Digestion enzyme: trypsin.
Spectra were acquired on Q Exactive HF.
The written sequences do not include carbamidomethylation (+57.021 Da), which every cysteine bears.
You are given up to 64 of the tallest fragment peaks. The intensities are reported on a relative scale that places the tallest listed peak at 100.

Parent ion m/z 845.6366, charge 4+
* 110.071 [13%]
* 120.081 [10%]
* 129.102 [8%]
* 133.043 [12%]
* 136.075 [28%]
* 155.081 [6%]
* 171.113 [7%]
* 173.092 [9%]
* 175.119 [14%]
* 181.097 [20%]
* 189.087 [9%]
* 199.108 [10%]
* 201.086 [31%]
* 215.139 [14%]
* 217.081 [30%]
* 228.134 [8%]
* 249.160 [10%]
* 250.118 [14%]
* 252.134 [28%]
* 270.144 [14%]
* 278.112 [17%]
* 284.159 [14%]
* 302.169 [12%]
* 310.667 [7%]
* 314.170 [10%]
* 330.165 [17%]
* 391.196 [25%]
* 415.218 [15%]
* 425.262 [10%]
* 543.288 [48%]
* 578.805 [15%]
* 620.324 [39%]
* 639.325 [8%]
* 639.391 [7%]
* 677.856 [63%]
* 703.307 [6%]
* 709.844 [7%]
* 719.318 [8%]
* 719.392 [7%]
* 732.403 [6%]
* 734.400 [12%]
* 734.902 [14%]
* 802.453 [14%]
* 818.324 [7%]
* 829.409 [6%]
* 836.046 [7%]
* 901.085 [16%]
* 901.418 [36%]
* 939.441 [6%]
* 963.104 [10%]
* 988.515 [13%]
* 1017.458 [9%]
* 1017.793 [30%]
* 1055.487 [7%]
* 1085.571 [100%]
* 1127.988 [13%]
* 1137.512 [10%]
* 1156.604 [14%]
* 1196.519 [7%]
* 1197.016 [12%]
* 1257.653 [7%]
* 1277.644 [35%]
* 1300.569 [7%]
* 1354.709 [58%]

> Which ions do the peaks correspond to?
y1 +R = 175.12 | y3 +HI = 425.26 | y5 +TI = 639.39 | y6 +Y = 802.45 | y8 +GE = 988.52 | y9 +P = 1085.57 | y9++ = 543.29 | y10 +A = 1156.60 | y10++ = 578.81 | y11 +T = 1257.65 | y12 +P = 1354.71 | y12++ = 677.86 | y13++ +L = 734.40 | b2 +AE = 201.09 | b3 +I = 314.17 | b4 +T = 415.22 | b6 +CQ = 703.31 | b7 +D = 818.32 | y11-H2O++ = 620.32 | a2 = 173.09 | internal PG = 155.08 | internal PT-CO = 171.11 | internal PT-H2O = 181.10 | internal PT = 199.11 | internal IT = 215.14 | internal NI = 228.13 | internal NY-CO = 250.12 | internal PTA-H2O = 252.13 | internal PTA = 270.14 | internal NY = 278.11 | internal INY = 391.20 | imm H = 110.07 | imm C(cam) = 133.04 | imm Y = 136.08 | y13++ M+1 = 734.90

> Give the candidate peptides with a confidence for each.
AEITCQDNGDGSCNINYLPTAPGEYTIHIR
P(correct): 99%

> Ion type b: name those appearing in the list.
b2, b3, b4, b6 and b7.